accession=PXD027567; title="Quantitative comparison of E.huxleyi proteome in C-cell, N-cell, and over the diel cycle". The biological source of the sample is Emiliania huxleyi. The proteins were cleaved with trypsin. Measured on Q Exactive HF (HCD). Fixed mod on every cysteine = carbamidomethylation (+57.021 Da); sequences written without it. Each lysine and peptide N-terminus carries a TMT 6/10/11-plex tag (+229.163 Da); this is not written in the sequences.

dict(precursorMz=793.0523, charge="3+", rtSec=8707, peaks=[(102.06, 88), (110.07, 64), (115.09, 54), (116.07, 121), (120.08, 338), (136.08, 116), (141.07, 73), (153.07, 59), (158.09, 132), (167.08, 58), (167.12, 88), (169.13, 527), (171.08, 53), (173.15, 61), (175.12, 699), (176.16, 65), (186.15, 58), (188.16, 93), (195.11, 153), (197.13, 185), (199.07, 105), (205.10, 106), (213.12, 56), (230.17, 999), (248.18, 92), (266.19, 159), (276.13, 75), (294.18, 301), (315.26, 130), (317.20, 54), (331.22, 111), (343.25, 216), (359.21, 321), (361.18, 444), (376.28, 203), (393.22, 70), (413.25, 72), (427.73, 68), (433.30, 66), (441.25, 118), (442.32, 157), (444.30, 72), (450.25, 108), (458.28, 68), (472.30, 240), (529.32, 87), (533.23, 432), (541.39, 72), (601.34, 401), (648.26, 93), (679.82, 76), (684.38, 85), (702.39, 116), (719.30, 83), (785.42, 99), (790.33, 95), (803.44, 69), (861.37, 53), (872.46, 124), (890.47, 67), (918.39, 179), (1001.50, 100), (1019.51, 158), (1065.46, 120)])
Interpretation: EIETTSEPPVFGAAADGDADR, almost certain
PTMs: only the fixed ones
Share of listed intensity explained: 73%
Bond coverage: 16 of 20
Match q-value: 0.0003
Neutral mass: 2376.135 Da
Order not shown by the fragments: P8-V10, G17-D18, A19-D20
Ion assignments:
102.06 immonium E
120.08 immonium F
158.09 y1-NH3
167.12 PP-CO internal
169.13 PV-CO internal
175.12 y1
195.11 PP internal
197.13 PV internal
205.10 FG internal
230.17 cleaved tag
276.13 FGA internal
294.18 PPV internal
331.22 a1
359.21 b1
361.18 y3
441.25 PPVF internal
444.30 a2
472.30 b2
533.23 y5
601.34 b3
648.26 y6
679.82 y14++
684.38 b4-H2O
702.39 b4
719.30 y7
785.42 b5-H2O
790.33 y8
803.44 b5
861.37 y9
872.46 b6-H2O
890.47 b6
918.39 y10
1001.50 b7-H2O
1019.51 b7
1065.46 y11